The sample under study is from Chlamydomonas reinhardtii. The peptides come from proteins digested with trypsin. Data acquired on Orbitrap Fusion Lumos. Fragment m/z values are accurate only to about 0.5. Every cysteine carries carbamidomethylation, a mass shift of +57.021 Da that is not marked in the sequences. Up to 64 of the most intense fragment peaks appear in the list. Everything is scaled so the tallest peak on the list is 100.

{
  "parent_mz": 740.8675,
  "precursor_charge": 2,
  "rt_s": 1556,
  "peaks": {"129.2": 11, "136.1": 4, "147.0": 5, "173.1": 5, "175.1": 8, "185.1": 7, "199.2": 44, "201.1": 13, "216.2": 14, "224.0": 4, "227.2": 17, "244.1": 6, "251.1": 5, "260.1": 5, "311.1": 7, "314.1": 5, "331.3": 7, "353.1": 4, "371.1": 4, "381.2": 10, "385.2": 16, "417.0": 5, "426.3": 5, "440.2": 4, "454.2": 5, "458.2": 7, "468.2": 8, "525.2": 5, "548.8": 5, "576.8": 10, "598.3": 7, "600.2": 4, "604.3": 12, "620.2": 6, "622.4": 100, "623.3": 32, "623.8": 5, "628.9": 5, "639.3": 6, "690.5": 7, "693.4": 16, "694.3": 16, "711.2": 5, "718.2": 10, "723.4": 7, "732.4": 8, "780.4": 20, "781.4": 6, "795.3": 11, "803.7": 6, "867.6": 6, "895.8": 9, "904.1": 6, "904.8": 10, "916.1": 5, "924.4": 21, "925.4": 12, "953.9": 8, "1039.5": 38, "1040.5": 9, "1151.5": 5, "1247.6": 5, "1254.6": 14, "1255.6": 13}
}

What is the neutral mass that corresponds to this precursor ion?
With 1.00728 as the proton mass, (m/z − 1.00728) × 2 = 1479.720 Da.

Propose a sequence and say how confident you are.
#1 LLSQDGSSAPGSSFK (0.99)

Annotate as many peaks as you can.
129.2 (y1-H2O) | 147.0 (y1) | 199.2 (a2) | 227.2 (b2) | 314.1 (b3) | 381.2 (y3) | 468.2 (y4) | 525.2 (y5) | 604.3 (y6-H2O) | 622.4 (y6) | 623.3 (y6 isotope) | 693.4 (y7) | 780.4 (y8) | 781.4 (y8 isotope) | 924.4 (y10) | 925.4 (y10 isotope) | 1039.5 (y11) | 1040.5 (y11 isotope) | 1254.6 (y13) | 1255.6 (y13 isotope)

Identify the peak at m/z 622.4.
The m/z 622.4 peak is y6, meaning the last 6 residues (PGSSFK), charge 1+.

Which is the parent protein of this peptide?
Peptidase M11 gametolysin domain-containing protein (CHLRE_17g718468v5, A0A2K3CQ46), residues 200 to 214 (shared; other genes: 1).

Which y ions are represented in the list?
y1, y3, y4, y5, y6, y7, y8, y10, y11 and y13.